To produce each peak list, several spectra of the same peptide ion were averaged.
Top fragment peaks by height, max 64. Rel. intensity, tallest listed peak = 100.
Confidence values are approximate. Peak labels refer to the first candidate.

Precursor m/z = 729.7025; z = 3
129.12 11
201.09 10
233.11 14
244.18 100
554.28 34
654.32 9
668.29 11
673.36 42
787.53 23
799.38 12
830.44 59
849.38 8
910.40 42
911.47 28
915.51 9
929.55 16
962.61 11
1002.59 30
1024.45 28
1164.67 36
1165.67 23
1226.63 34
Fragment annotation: y2 +PK at 244.18 | y6 at 673.36 | y10 at 1164.67 | b6 at 554.28 | b9 +LDQ at 910.40 | y1-H2O at 129.12 | b16-H2O^2 at 849.38 | b9+i at 911.47 | y10+i at 1165.67
Call: PEGQAALDQLYSQLSNLDPK - fairly confident
Elemental formula: C95H151N25O34
Theoretical neutral mass: 2186.0855 Da
Cleavages seen: 5 of 19
Stretches of unproven order: P1-A6, L7-Q9, Y11-L14, S15-D18, P19-K20

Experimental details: The sample derives from Escherichia coli. Precursor fragmentation: HCD. Fragments were measured at unit resolution, so match them within 0.5 m/z.